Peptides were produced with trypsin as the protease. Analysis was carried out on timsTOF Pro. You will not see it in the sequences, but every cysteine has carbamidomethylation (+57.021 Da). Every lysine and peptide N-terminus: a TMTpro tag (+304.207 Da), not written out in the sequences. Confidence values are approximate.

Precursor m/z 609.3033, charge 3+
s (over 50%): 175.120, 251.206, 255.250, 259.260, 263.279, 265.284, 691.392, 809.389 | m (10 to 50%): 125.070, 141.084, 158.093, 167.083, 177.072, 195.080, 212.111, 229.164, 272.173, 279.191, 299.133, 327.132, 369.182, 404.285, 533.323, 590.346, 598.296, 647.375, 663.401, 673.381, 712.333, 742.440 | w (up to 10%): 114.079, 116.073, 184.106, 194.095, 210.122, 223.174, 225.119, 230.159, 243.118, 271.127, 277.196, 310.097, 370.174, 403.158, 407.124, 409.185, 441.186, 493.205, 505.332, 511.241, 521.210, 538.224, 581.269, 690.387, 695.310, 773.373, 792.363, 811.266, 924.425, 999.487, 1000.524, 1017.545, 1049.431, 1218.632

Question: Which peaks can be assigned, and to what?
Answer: y1 175.120, y2 272.173, y5 598.296, y6 712.333, y7 809.389, y8 924.425, b1 404.285, b2 533.323, b3 590.346, b4 691.392, y1-NH3 158.093, y3-H2O 369.182, y3-NH3 370.174, y5-NH3 581.269, y6-NH3 695.310, y7-NH3 792.363, b4-H2O 673.381, b7-H2O 999.487, a2 505.332, a4 663.401, internal-PND 327.132, internal-PNDPN 538.224

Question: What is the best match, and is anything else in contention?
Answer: VEGTPNDPNPNDPR
Confidence: confident, 99%

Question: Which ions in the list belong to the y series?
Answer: y1, y2, y5, y6, y7 and y8.

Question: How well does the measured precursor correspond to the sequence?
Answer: By calculation the m/z is 609.3048, which means an error of -2.5 ppm.